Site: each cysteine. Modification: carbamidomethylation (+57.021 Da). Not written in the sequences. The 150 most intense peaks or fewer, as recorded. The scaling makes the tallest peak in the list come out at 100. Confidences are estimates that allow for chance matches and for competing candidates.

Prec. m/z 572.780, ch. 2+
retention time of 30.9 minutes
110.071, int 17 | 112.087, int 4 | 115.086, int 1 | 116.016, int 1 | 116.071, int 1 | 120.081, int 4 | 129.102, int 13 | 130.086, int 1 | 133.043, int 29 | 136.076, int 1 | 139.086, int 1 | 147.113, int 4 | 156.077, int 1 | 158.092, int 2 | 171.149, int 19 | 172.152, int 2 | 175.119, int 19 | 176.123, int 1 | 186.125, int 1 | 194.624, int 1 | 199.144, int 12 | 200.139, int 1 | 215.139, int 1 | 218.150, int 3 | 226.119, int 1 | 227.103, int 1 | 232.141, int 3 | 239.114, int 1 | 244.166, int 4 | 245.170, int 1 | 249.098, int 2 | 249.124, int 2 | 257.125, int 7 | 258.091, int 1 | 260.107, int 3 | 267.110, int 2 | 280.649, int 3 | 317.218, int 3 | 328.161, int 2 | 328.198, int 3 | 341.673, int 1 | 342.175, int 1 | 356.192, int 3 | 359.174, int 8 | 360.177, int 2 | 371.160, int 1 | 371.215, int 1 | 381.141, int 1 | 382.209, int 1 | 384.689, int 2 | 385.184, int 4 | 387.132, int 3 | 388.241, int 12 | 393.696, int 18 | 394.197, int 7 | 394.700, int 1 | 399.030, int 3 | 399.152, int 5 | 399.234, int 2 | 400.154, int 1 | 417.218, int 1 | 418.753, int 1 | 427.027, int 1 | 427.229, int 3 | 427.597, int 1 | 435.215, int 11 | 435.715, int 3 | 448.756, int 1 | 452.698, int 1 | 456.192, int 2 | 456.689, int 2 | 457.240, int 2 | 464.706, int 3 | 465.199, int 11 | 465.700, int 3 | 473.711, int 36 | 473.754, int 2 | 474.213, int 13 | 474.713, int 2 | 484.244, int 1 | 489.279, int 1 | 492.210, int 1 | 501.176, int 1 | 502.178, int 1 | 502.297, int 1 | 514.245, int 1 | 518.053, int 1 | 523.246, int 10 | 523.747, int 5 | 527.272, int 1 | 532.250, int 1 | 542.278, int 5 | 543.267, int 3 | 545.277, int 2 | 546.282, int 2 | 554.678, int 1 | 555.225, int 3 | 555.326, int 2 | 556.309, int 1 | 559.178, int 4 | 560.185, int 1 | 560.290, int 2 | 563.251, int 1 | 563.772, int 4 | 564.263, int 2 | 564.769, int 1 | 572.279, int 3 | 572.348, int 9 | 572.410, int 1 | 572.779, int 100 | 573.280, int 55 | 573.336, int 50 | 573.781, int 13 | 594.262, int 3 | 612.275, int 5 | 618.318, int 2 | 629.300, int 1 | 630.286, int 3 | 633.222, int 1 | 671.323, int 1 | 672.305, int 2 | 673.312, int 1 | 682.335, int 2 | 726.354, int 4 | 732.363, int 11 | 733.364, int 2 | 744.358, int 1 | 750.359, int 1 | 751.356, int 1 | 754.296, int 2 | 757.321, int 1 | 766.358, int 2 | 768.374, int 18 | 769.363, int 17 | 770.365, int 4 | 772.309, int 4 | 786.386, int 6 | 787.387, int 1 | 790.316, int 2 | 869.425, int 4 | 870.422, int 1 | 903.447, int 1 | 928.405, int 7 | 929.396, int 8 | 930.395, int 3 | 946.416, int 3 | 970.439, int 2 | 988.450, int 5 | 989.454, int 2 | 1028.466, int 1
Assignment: VVCPEGDGRR
Estimated probability: 0.99
Not ruled out: nothing close
Mods: only the fixed ones
Elemental formula: C45H77N17O16S
Monoisotopic mass: 1143.5455 Da
Bond coverage: 6 of 9
From protein: Protease 1 (P15636)
Organism: Achromobacter lyticus
Specificity: one end was not made by the enzyme
Peak annotations: 175.119 [y_1], 388.241 [y_3], 560.290 [y_5], 280.649 [y_5^2], 786.386 [y_7], 393.696 [y_7^2], 946.416 [y_8], 473.711 [y_8^2], 523.246 [y_9^2], 199.144 [b_2], 359.174 [b_3], 757.321 [b_7], 970.439 [b_9], 158.092 [y_1-NH3], 371.215 [y_3-NH3], 542.278 [y_5-H2O], 543.267 [y_5-NH3], 671.323 [y_6-H2O], 672.305 [y_6-NH3], 768.374 [y_7-H2O], 769.363 [y_7-NH3], 384.689 [y_7-H2O^2], 385.184 [y_7-NH3^2], 928.405 [y_8-H2O], 929.396 [y_8-NH3], 464.706 [y_8-H2O^2], 465.199 [y_8-NH3^2], 1028.466 [y_9-NH3], 514.245 [y_9-H2O^2], 171.149 [a_2], 563.772 [precursor-H2O^2], 564.263 [precursor-NH3^2], 572.779 [precursor^2], 227.103 [int PE], 258.091 [int CP], 260.107 [int VC], 387.132 [int CPE], 399.152 [int PEGD], 612.275 [int PEGDGR], 112.087 [Imm-R-NH3], 133.043 [Imm-C(cam)], 172.152 [a_2+i], 176.123 [y_1+i], 360.177 [b_3+i], 394.197 [y_7^2+i], 394.700 [y_7^2+2i], 400.154 [int PEGD+i], 465.700 [y_8-NH3^2+i], 474.213 [y_8^2+i], 474.713 [y_8^2+2i], 523.747 [y_9^2+i], 564.769 [precursor-NH3^2+i], 573.280 [precursor^2+i], 573.781 [precursor^2+2i], 673.312 [y_6-NH3+i], 770.365 [y_7-NH3+i], 787.387 [y_7+i], 930.395 [y_8-NH3+i]

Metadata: Proteolysis was carried out with trypsin. Acquisition details: instrument Orbitrap Exploris 480, fragmentation HCD.